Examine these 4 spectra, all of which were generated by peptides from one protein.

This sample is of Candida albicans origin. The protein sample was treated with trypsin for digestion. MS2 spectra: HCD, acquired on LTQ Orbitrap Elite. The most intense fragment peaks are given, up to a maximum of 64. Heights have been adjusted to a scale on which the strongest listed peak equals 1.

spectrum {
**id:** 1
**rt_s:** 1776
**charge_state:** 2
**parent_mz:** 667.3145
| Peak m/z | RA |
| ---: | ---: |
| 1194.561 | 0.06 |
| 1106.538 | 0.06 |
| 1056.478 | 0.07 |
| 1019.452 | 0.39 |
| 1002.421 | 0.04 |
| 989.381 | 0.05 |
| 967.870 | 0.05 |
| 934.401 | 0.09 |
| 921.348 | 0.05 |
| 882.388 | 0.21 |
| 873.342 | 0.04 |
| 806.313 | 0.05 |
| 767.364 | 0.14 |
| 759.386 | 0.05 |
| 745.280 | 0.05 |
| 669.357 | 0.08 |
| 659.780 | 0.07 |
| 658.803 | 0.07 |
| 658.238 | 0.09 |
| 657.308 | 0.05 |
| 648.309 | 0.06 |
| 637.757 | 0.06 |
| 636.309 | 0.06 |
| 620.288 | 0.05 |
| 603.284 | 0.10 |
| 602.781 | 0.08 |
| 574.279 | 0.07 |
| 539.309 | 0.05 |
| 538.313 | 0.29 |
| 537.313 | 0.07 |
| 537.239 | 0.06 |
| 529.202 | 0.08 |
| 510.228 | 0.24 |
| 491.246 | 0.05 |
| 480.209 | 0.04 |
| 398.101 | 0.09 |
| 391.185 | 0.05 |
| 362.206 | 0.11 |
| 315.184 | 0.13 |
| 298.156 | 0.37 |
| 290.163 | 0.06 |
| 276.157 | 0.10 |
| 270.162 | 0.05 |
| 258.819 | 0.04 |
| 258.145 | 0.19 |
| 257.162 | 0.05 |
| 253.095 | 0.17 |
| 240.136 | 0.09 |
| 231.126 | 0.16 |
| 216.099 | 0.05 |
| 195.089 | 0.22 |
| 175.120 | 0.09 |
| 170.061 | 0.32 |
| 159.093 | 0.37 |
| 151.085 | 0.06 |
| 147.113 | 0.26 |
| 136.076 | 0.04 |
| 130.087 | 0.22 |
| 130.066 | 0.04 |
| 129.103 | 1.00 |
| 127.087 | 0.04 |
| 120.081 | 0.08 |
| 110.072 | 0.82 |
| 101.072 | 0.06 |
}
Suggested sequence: WKHDFEESQK (confidence 99%)
Matched peaks: {"Imm-Q": 101.07, "Imm-H": 110.07, "Imm-F": 120.08, "y1-H2O": 129.10, "y1-NH3": 130.09, "y1": 147.11, "Imm-W": 159.09, "internal SQ": 216.10, "internal HD": 253.10, "y2-H2O": 257.16, "y2-NH3": 258.15, "b2-NH3": 298.16, "b2": 315.18, "y3": 362.21, "y4": 491.25, "y8++": 510.23, "y9++": 574.28, "y5": 620.29, "precursor-NH3++": 658.80, "y6": 767.36, "y7": 882.39, "y8-NH3": 1002.42, "y8": 1019.45}

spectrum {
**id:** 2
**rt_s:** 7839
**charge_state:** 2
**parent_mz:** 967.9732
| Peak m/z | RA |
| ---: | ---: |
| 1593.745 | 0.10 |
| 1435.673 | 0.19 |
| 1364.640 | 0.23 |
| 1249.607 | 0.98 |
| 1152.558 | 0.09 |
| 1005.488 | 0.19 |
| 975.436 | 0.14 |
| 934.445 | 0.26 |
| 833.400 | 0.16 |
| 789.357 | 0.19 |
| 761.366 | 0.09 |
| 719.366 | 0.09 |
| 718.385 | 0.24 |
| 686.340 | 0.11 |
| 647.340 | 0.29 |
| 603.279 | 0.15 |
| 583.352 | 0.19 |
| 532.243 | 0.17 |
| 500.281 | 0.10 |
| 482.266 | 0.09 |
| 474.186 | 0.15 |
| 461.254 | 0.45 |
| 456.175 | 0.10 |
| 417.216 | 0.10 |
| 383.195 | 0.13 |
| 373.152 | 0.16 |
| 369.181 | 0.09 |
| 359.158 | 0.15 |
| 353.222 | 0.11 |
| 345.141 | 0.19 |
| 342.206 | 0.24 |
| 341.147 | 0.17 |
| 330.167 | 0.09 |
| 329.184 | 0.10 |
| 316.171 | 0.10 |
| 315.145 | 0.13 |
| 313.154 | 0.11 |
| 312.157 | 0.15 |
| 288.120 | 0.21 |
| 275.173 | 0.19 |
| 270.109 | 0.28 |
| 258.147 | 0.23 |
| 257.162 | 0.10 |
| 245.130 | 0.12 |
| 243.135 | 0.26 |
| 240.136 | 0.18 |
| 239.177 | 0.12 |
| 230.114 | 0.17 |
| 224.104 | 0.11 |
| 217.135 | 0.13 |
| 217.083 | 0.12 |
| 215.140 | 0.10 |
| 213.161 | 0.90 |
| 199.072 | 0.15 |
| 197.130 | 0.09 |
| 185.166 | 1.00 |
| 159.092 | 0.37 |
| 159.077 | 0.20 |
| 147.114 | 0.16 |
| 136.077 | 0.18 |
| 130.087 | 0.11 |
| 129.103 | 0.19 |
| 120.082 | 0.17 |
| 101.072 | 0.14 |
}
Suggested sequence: VLESAADPFATDAWWQK (confidence 99%)
Matched peaks: {"Imm-Q": 101.07, "Imm-F": 120.08, "y1-H2O": 129.10, "y1-NH3": 130.09, "y1": 147.11, "internal SA": 159.08, "Imm-W": 159.09, "a2": 185.17, "internal ES-H2O": 199.07, "b2": 213.16, "internal LE-CO": 215.14, "internal ES": 217.08, "internal PF-CO": 217.14, "internal SAA": 230.11, "internal LE": 243.14, "internal PF": 245.13, "y2-H2O": 257.16, "y2-NH3": 258.15, "internal ESA-H2O": 270.11, "y2": 275.17, "internal ESA": 288.12, "internal LES-H2O": 312.16, "internal WQ": 315.15, "internal PFA": 316.17, "internal LES": 330.17, "b3": 342.21, "internal SAAD": 345.14, "internal ESAA": 359.16, "internal DAW": 373.15, "internal PFAT": 417.22, "y3": 461.25, "b5-H2O": 482.27, "b5": 500.28, "internal PFATD": 532.24, "internal PFATDA": 603.28, "y4": 647.34, "b7": 686.34, "y6": 833.40, "y7": 934.45, "y8": 1005.49, "y9": 1152.56, "y10": 1249.61, "y11": 1364.64, "y12": 1435.67, "y14": 1593.75}

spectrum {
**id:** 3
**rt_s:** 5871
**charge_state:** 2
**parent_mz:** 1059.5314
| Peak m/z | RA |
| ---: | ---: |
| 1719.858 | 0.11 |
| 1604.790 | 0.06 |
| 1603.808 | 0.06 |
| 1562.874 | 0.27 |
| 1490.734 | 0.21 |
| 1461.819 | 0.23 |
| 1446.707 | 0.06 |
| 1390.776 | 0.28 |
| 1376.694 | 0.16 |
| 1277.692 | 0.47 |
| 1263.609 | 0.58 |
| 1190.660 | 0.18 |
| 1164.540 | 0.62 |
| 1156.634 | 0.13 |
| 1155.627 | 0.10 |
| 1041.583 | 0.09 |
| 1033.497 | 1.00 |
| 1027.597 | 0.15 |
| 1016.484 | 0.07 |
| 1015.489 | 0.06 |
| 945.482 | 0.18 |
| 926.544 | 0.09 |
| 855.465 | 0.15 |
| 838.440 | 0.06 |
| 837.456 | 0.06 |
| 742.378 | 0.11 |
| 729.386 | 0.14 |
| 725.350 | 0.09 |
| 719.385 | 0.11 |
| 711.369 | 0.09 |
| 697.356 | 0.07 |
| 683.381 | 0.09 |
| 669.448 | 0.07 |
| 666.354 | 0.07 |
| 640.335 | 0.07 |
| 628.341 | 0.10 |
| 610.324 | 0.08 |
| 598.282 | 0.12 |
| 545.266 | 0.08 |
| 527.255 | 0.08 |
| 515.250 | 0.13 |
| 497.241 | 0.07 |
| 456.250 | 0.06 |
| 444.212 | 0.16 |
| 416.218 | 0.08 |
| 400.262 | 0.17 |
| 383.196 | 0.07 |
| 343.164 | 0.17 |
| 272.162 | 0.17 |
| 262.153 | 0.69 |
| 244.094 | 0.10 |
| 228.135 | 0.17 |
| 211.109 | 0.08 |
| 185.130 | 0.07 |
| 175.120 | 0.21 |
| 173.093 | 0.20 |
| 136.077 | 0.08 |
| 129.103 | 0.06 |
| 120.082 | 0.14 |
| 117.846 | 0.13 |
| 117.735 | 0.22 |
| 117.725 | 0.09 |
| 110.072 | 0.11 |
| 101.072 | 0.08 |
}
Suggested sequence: TAVQDLNIVMPSNTSAVDSR (confidence 99%)
Matched peaks: {"Imm-Q": 101.07, "b2": 173.09, "y1": 175.12, "internal VQ": 228.14, "internal QD": 244.09, "y2": 262.15, "b3": 272.16, "internal VQD": 343.16, "b4-NH3": 383.20, "internal VQDL": 456.25, "b5-H2O": 497.24, "b5": 515.25, "b6-H2O": 610.32, "b7-NH3": 725.35, "b7": 742.38, "b8-H2O": 837.46, "b8-NH3": 838.44, "b8": 855.47, "y10-H2O": 1015.49, "y10-H2O isotope": 1016.48, "y10": 1033.50, "y11": 1164.54, "y12": 1263.61, "y13": 1376.69, "y14": 1490.73, "y15": 1603.81}

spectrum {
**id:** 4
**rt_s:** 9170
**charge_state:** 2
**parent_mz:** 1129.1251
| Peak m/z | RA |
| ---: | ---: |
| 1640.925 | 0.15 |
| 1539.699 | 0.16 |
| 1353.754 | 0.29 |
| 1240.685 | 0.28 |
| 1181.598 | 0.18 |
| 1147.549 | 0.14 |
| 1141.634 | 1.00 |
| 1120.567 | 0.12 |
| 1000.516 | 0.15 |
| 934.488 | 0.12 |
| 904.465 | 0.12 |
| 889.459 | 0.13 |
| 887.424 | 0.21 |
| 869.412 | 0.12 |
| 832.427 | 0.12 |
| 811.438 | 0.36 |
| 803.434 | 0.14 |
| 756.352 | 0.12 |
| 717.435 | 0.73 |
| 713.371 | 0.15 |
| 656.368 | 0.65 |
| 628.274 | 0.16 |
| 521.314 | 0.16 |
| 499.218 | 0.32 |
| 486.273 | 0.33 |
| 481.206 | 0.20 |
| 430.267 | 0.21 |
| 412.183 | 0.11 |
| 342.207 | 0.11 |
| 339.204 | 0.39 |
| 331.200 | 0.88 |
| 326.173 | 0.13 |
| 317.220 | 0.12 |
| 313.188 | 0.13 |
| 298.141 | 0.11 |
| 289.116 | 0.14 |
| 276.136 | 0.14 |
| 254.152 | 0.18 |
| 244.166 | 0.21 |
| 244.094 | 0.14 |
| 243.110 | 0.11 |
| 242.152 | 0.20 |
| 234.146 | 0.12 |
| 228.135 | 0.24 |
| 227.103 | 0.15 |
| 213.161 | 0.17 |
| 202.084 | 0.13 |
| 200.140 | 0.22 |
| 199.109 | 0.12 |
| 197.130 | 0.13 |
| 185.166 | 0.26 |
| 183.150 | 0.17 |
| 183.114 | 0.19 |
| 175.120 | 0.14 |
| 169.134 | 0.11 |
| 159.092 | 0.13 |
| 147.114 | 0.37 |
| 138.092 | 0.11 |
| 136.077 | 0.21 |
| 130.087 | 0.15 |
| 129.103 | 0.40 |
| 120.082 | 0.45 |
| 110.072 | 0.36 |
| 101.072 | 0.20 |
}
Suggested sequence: QVSNSFQILVPIQFPEVPSK (confidence 99%)
Matched peaks: {"a1": 101.07, "Imm-F": 120.08, "y1-H2O": 129.10, "y1-NH3": 130.09, "y1": 147.11, "internal VP-CO": 169.13, "internal LV-CO": 185.17, "internal VP": 197.13, "internal PE-CO": 199.11, "a2": 200.14, "internal SN": 202.08, "internal LV": 213.16, "internal PE": 227.10, "b2": 228.14, "y2": 234.15, "internal QI": 242.15, "internal FQ": 276.14, "internal SNS": 289.12, "b3-NH3": 298.14, "y3-H2O": 313.19, "internal PEV": 326.17, "y3": 331.20, "internal PIQ": 339.20, "b4-NH3": 412.18, "y4": 430.27, "internal PIQF": 486.27, "b5-NH3": 499.22, "y6": 656.37, "y7": 803.43, "b8-NH3": 887.42, "b8": 904.47, "b9-NH3": 1000.52, "y10": 1141.63, "y11": 1240.69}

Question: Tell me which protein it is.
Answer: DNA-directed RNA polymerase (RPO41, A0A1D8PCA4).

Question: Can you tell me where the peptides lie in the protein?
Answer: WKHDFEESQK (395-404), VLESAADPFATDAWWQK (850-866), TAVQDLNIVMPSNTSAVDSR (1085-1104), QVSNSFQILVPIQFPEVPSK (1265-1284).

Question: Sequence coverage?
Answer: The peptides include 67 of the 1300 residues of the protein (5%).